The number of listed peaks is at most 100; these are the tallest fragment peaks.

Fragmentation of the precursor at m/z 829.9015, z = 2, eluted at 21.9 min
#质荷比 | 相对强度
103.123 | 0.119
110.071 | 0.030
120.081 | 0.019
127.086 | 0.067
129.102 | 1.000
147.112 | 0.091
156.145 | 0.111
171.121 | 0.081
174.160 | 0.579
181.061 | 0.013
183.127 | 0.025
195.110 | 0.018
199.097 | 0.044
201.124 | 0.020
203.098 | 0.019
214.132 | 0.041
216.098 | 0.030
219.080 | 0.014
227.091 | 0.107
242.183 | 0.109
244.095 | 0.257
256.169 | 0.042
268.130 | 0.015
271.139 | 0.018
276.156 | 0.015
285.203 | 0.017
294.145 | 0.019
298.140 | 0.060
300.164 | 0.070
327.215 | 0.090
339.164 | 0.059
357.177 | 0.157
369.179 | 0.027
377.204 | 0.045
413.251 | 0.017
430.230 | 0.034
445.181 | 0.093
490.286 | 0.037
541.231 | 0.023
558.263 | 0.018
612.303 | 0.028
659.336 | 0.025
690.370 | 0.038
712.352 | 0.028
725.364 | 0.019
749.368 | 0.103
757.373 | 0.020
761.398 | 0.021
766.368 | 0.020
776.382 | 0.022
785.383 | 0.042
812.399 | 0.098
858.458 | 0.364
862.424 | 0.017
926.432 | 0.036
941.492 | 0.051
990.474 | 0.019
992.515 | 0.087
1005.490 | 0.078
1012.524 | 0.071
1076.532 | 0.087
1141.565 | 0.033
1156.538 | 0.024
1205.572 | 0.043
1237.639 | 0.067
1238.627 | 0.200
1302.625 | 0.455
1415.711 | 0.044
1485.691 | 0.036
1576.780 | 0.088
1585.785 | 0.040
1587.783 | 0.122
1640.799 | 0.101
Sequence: QDLPEAM[+15.9949]PAAEITEK
How sure: 99%
Molecular formula: C70H115N17O27S
Matched intensity: 51%
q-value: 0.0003
Neutral mass: 1657.788 Da
Matched peaks:
* 147.112 = y1
* 276.156 = y2
* 377.204 = y3
* 490.286 = y4
* 690.370 = y6
* 761.398 = y7
* 858.458 = y8
* 1005.490 = y9
* 1076.532 = y10
* 1205.572 = y11
* 1302.625 = y12
* 1415.711 = y13
* 244.095 = b2
* 357.177 = b3
* 129.102 = y1-H2O
* 941.492 = y9-CH4SO
* 1238.627 = y12-CH4SO
* 339.164 = b3-H2O
* 216.098 = a2
* 298.140 = PEA internal
* 369.179 = PAAE internal

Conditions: Proteolysis: trypsin.